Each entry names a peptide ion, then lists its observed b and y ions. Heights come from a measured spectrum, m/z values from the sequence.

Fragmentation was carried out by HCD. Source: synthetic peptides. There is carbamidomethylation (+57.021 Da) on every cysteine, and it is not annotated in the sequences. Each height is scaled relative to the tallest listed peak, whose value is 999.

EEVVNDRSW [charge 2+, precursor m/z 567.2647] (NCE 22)
205.097 , 86 = y1
259.092 , 439 = b2
292.129 , 74 = y2
339.154 , 6 = y5 2+
358.161 , 253 = b3
388.688 , 164 = y6 2+
421.704 , 1 = b7 2+
438.222 , 177 = y7 2+
448.230 , 79 = y3
457.229 , 64 = b4
465.220 , 7 = b8 2+
502.743 , 17 = y8 2+
563.257 , 250 = y4
571.272 , 10 = b5
677.300 , 999 = y5
686.299 , 4 = b6
776.369 , 551 = y6
842.400 , 15 = b7
875.437 , 262 = y7
929.432 , 24 = b8
1004.480 , 6 = y8

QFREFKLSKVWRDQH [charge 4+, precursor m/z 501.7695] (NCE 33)
156.077 , 999 = y1
276.134 , 14 = b2
284.135 , 46 = y2
354.677 , 14 = b5 2+
371.175 , 15 = y5 2+
390.212 , 45 = y9 3+
420.709 , 26 = y6 2+
432.911 , 25 = y10 3+
475.266 , 63 = b7 2+
481.933 , 88 = y11 3+
484.757 , 94 = y7 2+
518.782 , 17 = b8 2+
528.273 , 224 = y8 2+
555.263 , 19 = y4
561.278 , 79 = b4
574.314 , 141 = b13 3+
576.981 , 29 = y13 3+
584.815 , 248 = y9 2+
617.000 , 53 = b14 3+
626.004 , 53 = y14 3+
648.862 , 39 = y10 2+
708.346 , 70 = b5
741.343 , 99 = y5
836.441 , 42 = b6
840.411 , 82 = y6
1055.538 , 15 = y8

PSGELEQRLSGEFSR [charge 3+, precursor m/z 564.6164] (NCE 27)
175.119 , 16 = y1
185.092 , 91 = b2
242.114 , 8 = b3
371.156 , 42 = b4
409.219 , 20 = y3
449.225 , 7 = b8 2+
476.254 , 17 = y8 2+
484.240 , 8 = b5
505.767 , 16 = b9 2+
540.283 , 124 = y9 2+
549.283 , 9 = b10 2+
595.283 , 25 = y5
604.805 , 57 = y10 2+
613.283 , 19 = b6
642.315 , 17 = b12 2+
661.347 , 141 = y11 2+
682.315 , 28 = y6
754.379 , 532 = y13 2+
795.400 , 19 = y7
797.895 , 999 = y14 2+

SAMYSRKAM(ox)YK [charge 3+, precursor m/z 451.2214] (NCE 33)
147.113 , 526 = y1
159.076 , 380 = b2
310.176 , 236 = y2
450.242 , 144 = y7 2+
531.774 , 562 = y8 2+
597.294 , 999 = y9 2+
632.812 , 289 = y10 2+
1062.540 , 72 = y8

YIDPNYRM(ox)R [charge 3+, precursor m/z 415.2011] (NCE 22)
175.119 , 6 = y1
277.155 , 79 = b2
378.185 , 9 = y5 2+
392.182 , 30 = b3
426.711 , 763 = y6 2+
484.224 , 999 = y7 2+
540.766 , 421 = y8 2+

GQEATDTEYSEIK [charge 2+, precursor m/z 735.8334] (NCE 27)
147.113 , 104 = y1
186.087 , 999 = b2
260.197 , 116 = y2
315.130 , 403 = b3
386.167 , 132 = b4
389.239 , 53 = y3
476.271 , 181 = y4
487.215 , 66 = b5
543.253 , 18 = y9 2+
602.242 , 23 = b6
639.335 , 178 = y5
643.293 , 29 = y11 2+
703.289 , 15 = b7
768.377 , 134 = y6
832.332 , 12 = b8
869.425 , 238 = y7
984.452 , 395 = y8
995.395 , 13 = b9
1082.427 , 5 = b10
1085.500 , 640 = y9
1156.537 , 528 = y10
1211.470 , 7 = b11
1285.579 , 530 = y11
1324.554 , 6 = b12

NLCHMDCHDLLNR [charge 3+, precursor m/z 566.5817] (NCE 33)
175.119 , 251 = y1
228.134 , 197 = b2
289.162 , 142 = y2
384.212 , 277 = y6 2+
388.165 , 154 = b3
402.246 , 299 = y3
464.227 , 770 = y7 2+
515.330 , 653 = y4
521.740 , 144 = y8 2+
525.224 , 52 = b4
587.261 , 438 = y9 2+
592.208 , 214 = b9 2+
630.357 , 785 = y5
648.750 , 38 = b10 2+
655.790 , 988 = y10 2+
735.805 , 999 = y11 2+
767.416 , 155 = y6
771.291 , 179 = b6
792.347 , 61 = y12 2+
927.447 , 161 = y7
931.322 , 80 = b7
1042.474 , 247 = y8
1173.514 , 213 = y9

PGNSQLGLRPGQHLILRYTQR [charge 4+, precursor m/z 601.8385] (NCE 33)
155.081 , 127 = b2
175.119 , 108 = y1
269.124 , 69 = b3
303.178 , 7 = y2
356.156 , 25 = b4
448.237 , 10 = b13 3+
462.257 , 14 = b9 2+
484.215 , 17 = b5
485.932 , 12 = b14 3+
494.616 , 21 = y12 3+
546.650 , 10 = y13 3+
567.289 , 14 = y4
584.344 , 25 = y14 3+
603.352 , 186 = y15 3+
641.046 , 154 = y16 3+
671.852 , 10 = b13 2+
683.732 , 122 = y17 3+
701.392 , 17 = b19 3+
712.743 , 224 = y18 3+
741.420 , 106 = y12 2+
750.757 , 353 = y19 3+
769.765 , 999 = y20 3+